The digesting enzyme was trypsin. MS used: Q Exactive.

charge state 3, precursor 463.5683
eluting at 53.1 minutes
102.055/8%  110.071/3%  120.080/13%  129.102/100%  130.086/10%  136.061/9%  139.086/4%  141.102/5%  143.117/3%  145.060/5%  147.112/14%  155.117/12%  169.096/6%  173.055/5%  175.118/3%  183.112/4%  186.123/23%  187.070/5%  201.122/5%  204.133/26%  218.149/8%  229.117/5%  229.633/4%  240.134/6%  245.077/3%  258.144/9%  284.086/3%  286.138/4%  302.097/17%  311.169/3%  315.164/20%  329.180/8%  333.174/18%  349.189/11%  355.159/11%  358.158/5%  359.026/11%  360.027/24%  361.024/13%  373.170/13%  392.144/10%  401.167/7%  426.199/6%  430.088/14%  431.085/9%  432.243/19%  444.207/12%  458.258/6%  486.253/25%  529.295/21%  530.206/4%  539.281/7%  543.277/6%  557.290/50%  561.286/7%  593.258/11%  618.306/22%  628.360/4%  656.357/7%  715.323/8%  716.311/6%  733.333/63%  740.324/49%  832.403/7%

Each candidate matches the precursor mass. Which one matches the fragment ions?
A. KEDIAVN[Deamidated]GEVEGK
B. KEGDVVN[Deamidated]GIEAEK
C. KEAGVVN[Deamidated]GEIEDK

KEDIAVN[Deamidated]GEVEGK, listed as A. Count the b and y ions that match: 13 for A, 3 for B and 3 for C.

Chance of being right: 99%
Peak labels: y1 = 147.11; y2 = 204.13; y3 = 333.17; y4 = 432.24; y5 = 561.29; y6 = 618.31; y7 = 733.33; y8 = 832.40; b2 = 258.14; b3 = 373.17; b4 = 486.25; b5 = 557.29; b6 = 656.36; y1-18 = 129.10; y1-17 = 130.09; y2-18 = 186.12; y3-18 = 315.16; y5-18 = 543.28; y7-18 = 715.32; y7-17 = 716.31; b2-18 = 240.13; b3-18 = 355.16; b5-18 = 539.28; a4 = 458.26; a5 = 529.30; a6 = 628.36; int. N[Deamidated]G-28 = 145.06; int. N[Deamidated]G = 173.06; int. GE = 187.07; int. DI-28 = 201.12; int. DI = 229.12; int. ED = 245.08; int. N[Deamidated]GE-18 = 284.09; int. AVN[Deamidated] = 286.14; int. N[Deamidated]GE = 302.10; int. EDI = 358.16; int. VN[Deamidated]GE = 401.17; imm. E = 102.06